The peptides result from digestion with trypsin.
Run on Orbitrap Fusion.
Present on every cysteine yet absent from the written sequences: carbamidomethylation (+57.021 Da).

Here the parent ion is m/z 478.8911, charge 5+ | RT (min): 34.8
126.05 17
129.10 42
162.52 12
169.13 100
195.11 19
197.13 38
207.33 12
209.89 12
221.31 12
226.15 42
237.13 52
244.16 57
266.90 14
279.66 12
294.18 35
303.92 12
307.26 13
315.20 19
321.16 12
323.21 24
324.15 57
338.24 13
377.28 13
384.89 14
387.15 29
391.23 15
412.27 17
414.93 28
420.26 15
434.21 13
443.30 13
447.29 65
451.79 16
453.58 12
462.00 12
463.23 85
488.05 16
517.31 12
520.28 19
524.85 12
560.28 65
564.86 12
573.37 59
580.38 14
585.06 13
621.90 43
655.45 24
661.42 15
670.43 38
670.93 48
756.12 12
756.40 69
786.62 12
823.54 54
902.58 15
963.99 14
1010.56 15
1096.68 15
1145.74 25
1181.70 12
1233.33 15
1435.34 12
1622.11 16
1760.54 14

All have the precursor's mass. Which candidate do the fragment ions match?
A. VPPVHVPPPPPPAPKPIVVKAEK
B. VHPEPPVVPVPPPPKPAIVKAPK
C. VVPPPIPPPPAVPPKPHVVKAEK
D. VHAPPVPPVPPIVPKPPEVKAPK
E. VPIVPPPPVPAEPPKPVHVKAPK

B
Matched b and y ions: 2 for A, 17 for B, 0 for C, 4 for D and 4 for E.

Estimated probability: 99%
Explained peaks: 169.13 -> PV-CO internal, 463.23 -> b(4)+, 756.40 -> b(7)+, 560.28 -> b(5)+, 447.29 -> y(13)+++, 573.37 -> y(11)++, 324.15 -> PEP internal, 244.16 -> y(2)+, 823.54 -> y(8)+, 237.13 -> b(2)+, 670.93 -> y(13)++ isotope, 621.90 -> y(12)++, 129.10 -> y(1)-H2O+, 226.15 -> y(2)-H2O+, 670.43 -> y(13)++, 197.13 -> PV internal, 294.18 -> PPV internal, 414.93 -> y(12)+++, 1145.74 -> y(11)+, 323.21 -> PPK internal, 655.45 -> y(6)+, 315.20 -> y(3)+, 195.11 -> PP internal, 520.28 -> PEPPV internal, 412.27 -> y(8)++, 391.23 -> PVPP internal, 420.26 -> PPPK internal, 580.38 -> PAIVKA internal, 443.30 -> y(4)+, 524.85 -> y(10)++, 564.86 -> y(11)-NH3++, 517.31 -> PPPPK internal